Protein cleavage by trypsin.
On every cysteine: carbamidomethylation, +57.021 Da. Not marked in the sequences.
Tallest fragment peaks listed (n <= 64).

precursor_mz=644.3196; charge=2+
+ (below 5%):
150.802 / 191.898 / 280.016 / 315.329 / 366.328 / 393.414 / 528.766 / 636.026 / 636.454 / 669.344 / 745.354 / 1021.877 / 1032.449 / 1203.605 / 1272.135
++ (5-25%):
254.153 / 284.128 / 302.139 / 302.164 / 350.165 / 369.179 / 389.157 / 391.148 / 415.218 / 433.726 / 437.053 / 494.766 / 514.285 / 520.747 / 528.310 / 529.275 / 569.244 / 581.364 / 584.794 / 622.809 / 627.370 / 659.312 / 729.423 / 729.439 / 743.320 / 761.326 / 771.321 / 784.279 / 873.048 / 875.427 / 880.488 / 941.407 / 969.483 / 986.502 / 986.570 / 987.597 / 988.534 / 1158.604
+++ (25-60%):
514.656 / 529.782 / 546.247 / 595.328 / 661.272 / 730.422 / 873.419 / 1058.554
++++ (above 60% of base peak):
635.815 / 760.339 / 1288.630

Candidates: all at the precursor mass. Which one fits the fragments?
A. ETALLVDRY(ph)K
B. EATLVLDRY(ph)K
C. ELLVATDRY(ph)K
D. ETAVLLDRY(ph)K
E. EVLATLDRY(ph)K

Option A, ETALLVDRY(ph)K.

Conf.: very strong, 99%
Annotation: 284.128 -> b3-H2O+; 302.139 -> b3+; 415.218 -> b4+; 528.310 -> b5+; 529.275 -> y8++; 546.247 -> y3+; 595.328 -> parent-H3PO4++; 627.370 -> b6+; 635.815 -> parent-NH3++; 661.272 -> y4+; 743.320 -> y5-NH3+; 760.339 -> y5+; 873.419 -> y6+; 880.488 -> b8-H2O+; 969.483 -> y7-NH3+; 986.502 -> y7+; 1158.604 -> y9+